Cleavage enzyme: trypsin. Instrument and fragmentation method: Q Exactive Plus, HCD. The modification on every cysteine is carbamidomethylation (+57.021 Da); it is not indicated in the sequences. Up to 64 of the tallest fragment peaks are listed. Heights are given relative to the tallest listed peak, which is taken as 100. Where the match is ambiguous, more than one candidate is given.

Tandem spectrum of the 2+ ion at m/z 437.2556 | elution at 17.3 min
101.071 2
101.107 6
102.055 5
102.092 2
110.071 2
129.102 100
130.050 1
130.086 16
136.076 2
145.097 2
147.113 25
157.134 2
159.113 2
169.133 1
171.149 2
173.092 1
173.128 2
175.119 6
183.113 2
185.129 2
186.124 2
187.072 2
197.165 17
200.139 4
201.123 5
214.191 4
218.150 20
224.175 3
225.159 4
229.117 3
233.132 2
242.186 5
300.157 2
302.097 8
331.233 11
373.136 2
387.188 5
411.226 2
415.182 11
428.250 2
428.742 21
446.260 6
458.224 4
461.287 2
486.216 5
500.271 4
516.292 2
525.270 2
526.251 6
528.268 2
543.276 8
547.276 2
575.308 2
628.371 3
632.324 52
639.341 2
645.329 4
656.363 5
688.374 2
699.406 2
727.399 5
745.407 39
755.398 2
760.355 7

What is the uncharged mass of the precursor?
Result 872.497 Da; calc: (m/z − 1.00728) × 2.

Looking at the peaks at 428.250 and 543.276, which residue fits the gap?
A gap of 115.026 fits aspartate (D), residue mass 115.027.

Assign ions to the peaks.
129.102 -> y1-H2O, 632.324 -> y6, 745.407 -> y7, 147.113 -> y1, 428.742 -> precursor-NH3 2+, 218.150 -> y2, 130.086 -> y1-NH3, 415.182 -> internal-IGED, 331.233 -> y3, 302.097 -> internal-GED, 543.276 -> b5, 446.260 -> y4, 101.107 -> a1, 526.251 -> b5-NH3, 102.055 -> imm. E, 201.123 -> y2-NH3, 656.363 -> b6, 727.399 -> b7, 242.186 -> b2, 200.139 -> y2-H2O, 225.159 -> b2-NH3, 214.191 -> a2, 229.117 -> internal-DI, 224.175 -> b2-H2O, 300.157 -> internal-IGE, 575.308 -> y5, 428.250 -> b4, 187.072 -> internal-GE, 411.226 -> b4-NH3, 699.406 -> a7, 185.129 -> internal-IA, 525.270 -> b5-H2O, 157.134 -> internal-IA-CO

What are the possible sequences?
1) KIGEDIAK [99%]

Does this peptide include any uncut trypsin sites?
Missed cleavages: 1; C-terminal to K1.

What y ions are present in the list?
y1, y2, y3, y4, y5, y6 and y7.

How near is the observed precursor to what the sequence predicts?
That is an error of -0.1 ppm, since the calculated m/z is 437.2556.

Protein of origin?
Anaphase-promoting complex subunit 5 (AXG93_3960s1470, A0A176VKF9), residues 992 to 999; the same sequence is also encoded elsewhere (other genes: 1).